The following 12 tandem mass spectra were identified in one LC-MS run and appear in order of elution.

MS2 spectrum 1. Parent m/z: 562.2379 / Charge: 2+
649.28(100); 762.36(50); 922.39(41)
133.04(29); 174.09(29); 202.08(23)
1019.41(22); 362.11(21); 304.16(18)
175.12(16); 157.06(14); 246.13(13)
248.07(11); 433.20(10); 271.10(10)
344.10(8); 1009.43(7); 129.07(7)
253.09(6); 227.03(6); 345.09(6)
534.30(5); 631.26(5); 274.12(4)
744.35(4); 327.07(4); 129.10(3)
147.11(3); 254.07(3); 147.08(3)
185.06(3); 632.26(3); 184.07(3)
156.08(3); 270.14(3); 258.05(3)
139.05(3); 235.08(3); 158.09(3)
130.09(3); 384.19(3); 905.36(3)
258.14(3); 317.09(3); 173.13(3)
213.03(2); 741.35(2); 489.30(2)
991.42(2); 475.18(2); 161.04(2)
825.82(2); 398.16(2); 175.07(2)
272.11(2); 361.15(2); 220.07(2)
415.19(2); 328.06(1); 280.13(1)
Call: NSC[+57.0215]ISEEER
Reliability: almost certain, 99%
Assignments:
175.12,y1
304.16,y2
433.20,y3
649.28,y5
762.36,y6
922.39,y7
1009.43,y8
202.08,b2
362.11,b3
158.09,y1-NH3
415.19,y3-H2O
631.26,y5-H2O
744.35,y6-H2O
905.36,y7-NH3
184.07,b2-H2O
185.06,b2-NH3
344.10,b3-H2O
345.09,b3-NH3
174.09,a2
220.07,SC[+57.0215]-CO internal
246.13,C[+57.0215]I-CO internal
248.07,SC[+57.0215] internal
274.12,C[+57.0215]I internal
361.15,SC[+57.0215]I internal
133.04,imm C(cam)

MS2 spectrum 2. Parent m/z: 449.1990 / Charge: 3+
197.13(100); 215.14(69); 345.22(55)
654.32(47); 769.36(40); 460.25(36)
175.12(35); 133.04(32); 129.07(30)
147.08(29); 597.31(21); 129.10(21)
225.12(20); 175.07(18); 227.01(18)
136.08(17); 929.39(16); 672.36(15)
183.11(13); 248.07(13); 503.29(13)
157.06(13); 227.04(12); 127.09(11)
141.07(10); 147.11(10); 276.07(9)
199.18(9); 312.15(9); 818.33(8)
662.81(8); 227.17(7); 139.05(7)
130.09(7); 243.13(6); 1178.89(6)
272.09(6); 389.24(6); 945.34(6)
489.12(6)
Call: ELSSC[+57.0215]DGHDGLR
Reliability: almost certain, 99%
Assignments:
175.12,y1
345.22,y3
460.25,y4
597.31,y5
654.32,y6
769.36,y7
929.39,y8
243.13,b2
225.12,b2-H2O
312.15,b3-H2O
215.14,a2
147.08,SS-CO internal
157.06,SS-H2O internal
175.07,SS internal
248.07,SC[+57.0215] internal
276.07,C[+57.0215]D internal
133.04,imm C(cam)

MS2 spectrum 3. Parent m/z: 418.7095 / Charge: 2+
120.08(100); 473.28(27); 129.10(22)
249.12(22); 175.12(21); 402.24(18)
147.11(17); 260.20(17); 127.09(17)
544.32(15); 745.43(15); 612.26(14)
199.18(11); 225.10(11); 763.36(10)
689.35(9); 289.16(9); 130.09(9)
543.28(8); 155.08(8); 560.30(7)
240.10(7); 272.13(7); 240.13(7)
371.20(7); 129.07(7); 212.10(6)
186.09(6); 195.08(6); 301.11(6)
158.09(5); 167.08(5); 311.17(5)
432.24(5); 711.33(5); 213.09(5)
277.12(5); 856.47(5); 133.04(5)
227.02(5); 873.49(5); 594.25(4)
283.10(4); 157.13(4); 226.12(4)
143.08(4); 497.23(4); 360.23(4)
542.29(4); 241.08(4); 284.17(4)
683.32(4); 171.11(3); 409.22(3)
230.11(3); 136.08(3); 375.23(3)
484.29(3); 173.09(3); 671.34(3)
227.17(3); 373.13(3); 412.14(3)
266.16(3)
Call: FEQGDIK
Reliability: almost certain, 99%
Assignments:
147.11,y1
260.20,y2
375.23,y3
432.24,y4
560.30,y5
689.35,y6
277.12,b2
129.10,y1-H2O
130.09,y1-NH3
542.29,y5-H2O
543.28,y5-NH3
671.34,y6-H2O
249.12,a2
301.11,QGD internal
120.08,imm F

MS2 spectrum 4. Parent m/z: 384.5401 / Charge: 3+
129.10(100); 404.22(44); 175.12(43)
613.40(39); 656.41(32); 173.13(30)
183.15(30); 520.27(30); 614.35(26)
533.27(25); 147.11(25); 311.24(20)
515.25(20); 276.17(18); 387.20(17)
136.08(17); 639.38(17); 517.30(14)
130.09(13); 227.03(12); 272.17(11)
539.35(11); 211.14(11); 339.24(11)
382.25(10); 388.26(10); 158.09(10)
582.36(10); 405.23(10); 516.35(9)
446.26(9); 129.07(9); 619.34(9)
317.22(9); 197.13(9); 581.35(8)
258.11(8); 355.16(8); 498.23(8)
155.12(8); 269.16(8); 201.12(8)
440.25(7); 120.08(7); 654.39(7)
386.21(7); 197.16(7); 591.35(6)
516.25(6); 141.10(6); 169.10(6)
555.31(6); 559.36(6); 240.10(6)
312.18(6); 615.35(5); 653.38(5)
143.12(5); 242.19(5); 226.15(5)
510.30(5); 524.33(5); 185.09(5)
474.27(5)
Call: KIYDVEQTR
Reliability: almost certain, 99%
Assignments:
175.12,y1
276.17,y2
404.22,y3
533.27,y4
242.19,b2
520.27,b4
619.34,b5
158.09,y1-NH3
386.21,y3-H2O
387.20,y3-NH3
515.25,y4-H2O
591.35,a5
136.08,imm Y
Probable co-eluting peptide: TVKPIPAEGIK/3 at m/z 384.90, with y1 147.11, b2 201.12, y3 317.22, y4 446.26, y5 517.30, b5 539.35, y6 614.35

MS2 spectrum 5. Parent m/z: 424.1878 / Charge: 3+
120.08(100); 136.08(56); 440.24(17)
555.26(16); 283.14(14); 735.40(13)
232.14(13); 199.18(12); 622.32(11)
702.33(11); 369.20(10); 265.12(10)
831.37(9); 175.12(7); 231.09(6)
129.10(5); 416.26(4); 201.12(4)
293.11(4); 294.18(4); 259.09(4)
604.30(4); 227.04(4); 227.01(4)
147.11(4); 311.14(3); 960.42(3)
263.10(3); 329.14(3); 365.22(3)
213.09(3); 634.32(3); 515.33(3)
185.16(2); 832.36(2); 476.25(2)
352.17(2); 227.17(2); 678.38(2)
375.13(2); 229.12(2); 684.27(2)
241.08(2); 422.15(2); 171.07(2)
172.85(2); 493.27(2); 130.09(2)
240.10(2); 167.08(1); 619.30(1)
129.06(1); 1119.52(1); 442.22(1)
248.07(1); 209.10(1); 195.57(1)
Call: FYEEFDAHGR
Reliability: almost certain, 99%
Assignments:
175.12,y1
232.14,y2
369.20,y3
440.24,y4
555.26,y5
702.33,y6
831.37,y7
960.42,y8
311.14,b2
352.17,y3-NH3
283.14,a2
209.10,AH internal
241.08,EE-H2O internal
259.09,EE internal
263.10,FD internal
265.12,YE-CO internal
293.11,YE internal
120.08,imm F
136.08,imm Y

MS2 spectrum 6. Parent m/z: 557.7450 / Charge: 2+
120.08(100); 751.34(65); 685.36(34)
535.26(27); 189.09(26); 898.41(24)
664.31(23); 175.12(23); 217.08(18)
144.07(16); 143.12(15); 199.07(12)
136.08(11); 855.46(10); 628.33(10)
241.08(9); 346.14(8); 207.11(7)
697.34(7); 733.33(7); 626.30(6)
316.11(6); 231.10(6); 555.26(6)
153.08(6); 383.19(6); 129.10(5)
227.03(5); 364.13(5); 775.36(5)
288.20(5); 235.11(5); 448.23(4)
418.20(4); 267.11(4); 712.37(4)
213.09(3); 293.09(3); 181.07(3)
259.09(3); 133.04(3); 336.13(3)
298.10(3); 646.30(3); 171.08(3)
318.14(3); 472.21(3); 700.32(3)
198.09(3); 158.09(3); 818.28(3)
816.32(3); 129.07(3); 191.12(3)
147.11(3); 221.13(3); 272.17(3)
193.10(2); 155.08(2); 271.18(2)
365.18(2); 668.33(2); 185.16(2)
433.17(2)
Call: DTFSESC[+57.0215]IR
Reliability: almost certain, 99%
Assignments:
175.12,y1
288.20,y2
448.23,y3
535.26,y4
664.31,y5
751.34,y6
898.41,y7
217.08,b2
158.09,y1-NH3
271.18,y2-NH3
646.30,y5-H2O
733.33,y6-H2O
199.07,b2-H2O
346.14,b3-H2O
433.17,b4-H2O
189.09,a2
207.11,FS-CO internal
235.11,FS internal
120.08,imm F
133.04,imm C(cam)

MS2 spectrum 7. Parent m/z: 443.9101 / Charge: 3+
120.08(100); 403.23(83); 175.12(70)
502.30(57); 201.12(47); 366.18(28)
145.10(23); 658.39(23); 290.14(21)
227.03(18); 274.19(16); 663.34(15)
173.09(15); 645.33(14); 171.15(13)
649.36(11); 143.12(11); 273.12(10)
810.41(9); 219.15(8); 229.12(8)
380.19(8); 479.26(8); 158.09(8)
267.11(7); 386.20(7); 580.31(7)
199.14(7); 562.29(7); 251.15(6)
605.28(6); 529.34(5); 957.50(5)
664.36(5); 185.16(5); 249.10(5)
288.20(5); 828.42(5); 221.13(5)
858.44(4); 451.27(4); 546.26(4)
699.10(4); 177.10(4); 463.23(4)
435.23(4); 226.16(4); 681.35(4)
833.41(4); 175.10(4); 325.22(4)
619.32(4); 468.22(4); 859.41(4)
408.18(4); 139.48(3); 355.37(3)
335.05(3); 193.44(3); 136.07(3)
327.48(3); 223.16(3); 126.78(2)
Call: VEHLTTFVLDR
Reliability: almost certain, 99%
Assignments:
175.12,y1
290.14,y2
403.23,y3
502.30,y4
649.36,y5
229.12,b2
366.18,b3
479.26,b4
580.31,b5
681.35,b6
828.42,b7
158.09,y1-NH3
273.12,y2-NH3
386.20,y3-NH3
562.29,b5-H2O
663.34,b6-H2O
810.41,b7-H2O
201.12,a2
451.27,a4
223.16,HL-CO internal
249.10,EH-H2O internal
251.15,HL internal
267.11,EH internal
380.19,EHL internal
120.08,imm F

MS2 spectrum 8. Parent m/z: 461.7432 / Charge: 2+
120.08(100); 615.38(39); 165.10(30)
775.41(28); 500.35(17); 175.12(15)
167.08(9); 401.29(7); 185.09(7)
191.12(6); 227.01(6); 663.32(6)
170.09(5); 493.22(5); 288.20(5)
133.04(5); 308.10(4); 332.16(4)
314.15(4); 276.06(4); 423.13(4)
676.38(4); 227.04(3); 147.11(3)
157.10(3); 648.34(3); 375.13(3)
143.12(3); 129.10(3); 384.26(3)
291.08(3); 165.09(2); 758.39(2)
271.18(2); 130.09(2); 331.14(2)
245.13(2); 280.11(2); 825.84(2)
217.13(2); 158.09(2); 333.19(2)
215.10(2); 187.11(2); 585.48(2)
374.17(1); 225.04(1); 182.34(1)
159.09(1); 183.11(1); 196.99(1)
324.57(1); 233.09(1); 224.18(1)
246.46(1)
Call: FC[+57.0215]DVLLR
Reliability: almost certain, 99%
Assignments:
175.12,y1
288.20,y2
401.29,y3
500.35,y4
615.38,y5
775.41,y6
308.10,b2
423.13,b3
158.09,y1-NH3
271.18,y2-NH3
384.26,y3-NH3
280.11,a2
187.11,DV-CO internal
215.10,DV internal
276.06,C[+57.0215]D internal
375.13,C[+57.0215]DV internal
120.08,imm F
133.04,imm C(cam)

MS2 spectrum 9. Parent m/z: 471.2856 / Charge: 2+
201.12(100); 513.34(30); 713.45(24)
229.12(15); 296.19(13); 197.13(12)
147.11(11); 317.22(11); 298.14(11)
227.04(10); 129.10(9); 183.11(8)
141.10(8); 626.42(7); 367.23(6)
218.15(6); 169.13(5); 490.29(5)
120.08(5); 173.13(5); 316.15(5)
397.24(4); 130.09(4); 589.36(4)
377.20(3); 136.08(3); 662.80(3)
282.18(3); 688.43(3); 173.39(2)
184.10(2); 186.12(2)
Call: DLSLPVVAK
Reliability: almost certain, 99%
Assignments:
147.11,y1
218.15,y2
317.22,y3
513.34,y5
626.42,y6
713.45,y7
229.12,b2
316.15,b3
129.10,y1-H2O
130.09,y1-NH3
298.14,b3-H2O
201.12,a2
169.13,PV-CO internal
197.13,PV internal
296.19,PVV internal
367.23,PVVA internal

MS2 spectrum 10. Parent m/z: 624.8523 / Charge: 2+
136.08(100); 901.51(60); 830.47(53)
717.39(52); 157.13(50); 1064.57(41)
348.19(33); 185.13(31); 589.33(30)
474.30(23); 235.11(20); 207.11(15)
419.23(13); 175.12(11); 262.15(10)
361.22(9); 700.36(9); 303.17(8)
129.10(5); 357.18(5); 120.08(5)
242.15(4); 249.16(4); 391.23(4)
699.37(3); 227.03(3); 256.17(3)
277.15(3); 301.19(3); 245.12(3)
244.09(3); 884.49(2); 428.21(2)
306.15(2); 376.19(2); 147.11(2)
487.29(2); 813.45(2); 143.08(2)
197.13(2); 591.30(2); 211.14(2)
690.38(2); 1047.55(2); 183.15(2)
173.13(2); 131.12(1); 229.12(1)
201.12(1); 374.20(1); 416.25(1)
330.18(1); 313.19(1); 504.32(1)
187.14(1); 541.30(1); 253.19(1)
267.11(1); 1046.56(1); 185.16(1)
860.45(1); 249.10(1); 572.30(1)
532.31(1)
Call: ALYALQDIVSR
Reliability: almost certain, 99%
Assignments:
175.12,y1
262.15,y2
361.22,y3
474.30,y4
589.33,y5
717.39,y6
830.47,y7
901.51,y8
1064.57,y9
185.13,b2
348.19,b3
419.23,b4
532.31,b5
245.12,y2-NH3
572.30,y5-NH3
699.37,y6-H2O
700.36,y6-NH3
813.45,y7-NH3
884.49,y8-NH3
1046.56,y9-H2O
1047.55,y9-NH3
330.18,b3-H2O
157.13,a2
391.23,a4
504.32,a5
201.12,DI-CO internal
207.11,YA-CO internal
229.12,DI internal
235.11,YA internal
242.15,LQ internal
244.09,QD internal
249.16,LY-CO internal
277.15,LY internal
313.19,ALQ internal
357.18,LQD internal
428.21,ALQD internal
136.08,imm Y

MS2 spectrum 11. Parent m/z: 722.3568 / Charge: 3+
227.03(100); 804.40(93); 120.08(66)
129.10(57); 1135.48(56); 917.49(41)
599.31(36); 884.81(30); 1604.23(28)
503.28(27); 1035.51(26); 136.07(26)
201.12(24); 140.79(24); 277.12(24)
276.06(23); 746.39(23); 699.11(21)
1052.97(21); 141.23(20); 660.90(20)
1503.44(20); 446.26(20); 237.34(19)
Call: KNENIFNC[+57.0215]DLIDSVDQIK
Reliability: highly likely, 90%
Assignments:
503.28,y4
804.40,y7
917.49,y8
599.31,b5
1135.48,b9
129.10,y1-H2O
276.06,C[+57.0215]D internal
120.08,imm F

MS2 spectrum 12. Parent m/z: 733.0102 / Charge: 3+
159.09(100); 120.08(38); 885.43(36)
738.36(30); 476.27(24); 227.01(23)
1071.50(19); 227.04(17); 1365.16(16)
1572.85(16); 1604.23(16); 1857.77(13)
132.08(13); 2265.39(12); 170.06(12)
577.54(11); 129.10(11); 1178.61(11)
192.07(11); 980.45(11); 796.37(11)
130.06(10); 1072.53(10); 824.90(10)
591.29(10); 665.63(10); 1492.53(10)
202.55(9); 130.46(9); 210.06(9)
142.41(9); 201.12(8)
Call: WNVHC[+57.0215]VTTQWFFDSIEK
Reliability: highly likely, 90%
Assignments:
476.27,y4
591.29,y5
738.36,y6
885.43,y7
1071.50,y8
129.10,y1-H2O
130.06,y2-NH3++
980.45,b8-H2O
201.12,VT internal
120.08,imm F
159.09,imm W

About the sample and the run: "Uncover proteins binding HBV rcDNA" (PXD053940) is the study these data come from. Source organism: Homo sapiens. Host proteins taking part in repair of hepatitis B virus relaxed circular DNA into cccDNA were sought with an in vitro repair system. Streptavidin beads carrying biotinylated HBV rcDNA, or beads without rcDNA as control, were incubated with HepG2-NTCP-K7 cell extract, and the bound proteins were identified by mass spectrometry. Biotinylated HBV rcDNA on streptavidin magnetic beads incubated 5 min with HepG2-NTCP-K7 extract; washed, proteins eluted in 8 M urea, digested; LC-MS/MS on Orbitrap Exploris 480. For digestion, trypsin was used. For these measurements the instrument was Orbitrap Exploris 480 and fragmentation was done by HCD.